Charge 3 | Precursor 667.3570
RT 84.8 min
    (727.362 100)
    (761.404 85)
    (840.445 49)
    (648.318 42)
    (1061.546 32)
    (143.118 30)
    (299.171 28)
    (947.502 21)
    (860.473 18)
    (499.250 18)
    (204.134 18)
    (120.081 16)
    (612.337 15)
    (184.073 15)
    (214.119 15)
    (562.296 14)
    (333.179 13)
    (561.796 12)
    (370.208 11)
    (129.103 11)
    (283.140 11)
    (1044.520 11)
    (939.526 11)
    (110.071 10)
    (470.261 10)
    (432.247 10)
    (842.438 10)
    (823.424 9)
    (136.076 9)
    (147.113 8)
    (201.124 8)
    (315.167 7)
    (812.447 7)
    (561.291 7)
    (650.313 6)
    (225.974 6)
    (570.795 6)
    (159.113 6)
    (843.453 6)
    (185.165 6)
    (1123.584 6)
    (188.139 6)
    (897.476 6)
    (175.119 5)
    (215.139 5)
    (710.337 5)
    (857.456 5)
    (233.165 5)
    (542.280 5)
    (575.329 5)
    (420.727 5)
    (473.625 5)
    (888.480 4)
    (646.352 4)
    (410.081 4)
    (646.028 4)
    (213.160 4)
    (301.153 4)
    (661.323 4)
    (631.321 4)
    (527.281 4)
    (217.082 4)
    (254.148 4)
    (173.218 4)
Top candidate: [Carbamidomethyl]-LQAELDIVNSVLSEVEGK
Est. probability: 0.65
Close rivals: none
Labelled peaks:
y1	147.113
y2	204.134
y3	333.179
y4	432.247
y5	561.291
y6	648.318
y7	761.404
y8	860.473
y9	947.502
y10	1061.546
b2	299.171
b3	370.208
b4	499.250
b5	612.337
b6	727.362
b7	840.445
y1-H2O	129.103
y3-H2O	315.167
y8-NH3	843.453
y10-NH3	1044.520
y16-H2O^2+	842.438
b6-NH3	710.337
b7-NH3	823.424
a1	143.118
a7	812.447
internal-IV-CO	185.165
internal-LS	201.124
internal-IV	213.160
internal-VN	214.119
internal-SE	217.082
internal-VNS-H2O	283.140
internal-VNS	301.153

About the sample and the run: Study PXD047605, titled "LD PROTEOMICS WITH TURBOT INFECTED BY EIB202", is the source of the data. The sample was obtained from Scophthalmus maximus. Recorded for this sample: material: liver lipid droplets; time: 48 hours post-injection; treatment: PBS injection (control). Digestion was done with trypsin. Fragmentation was carried out by HCD, with Q Exactive HF as the instrument.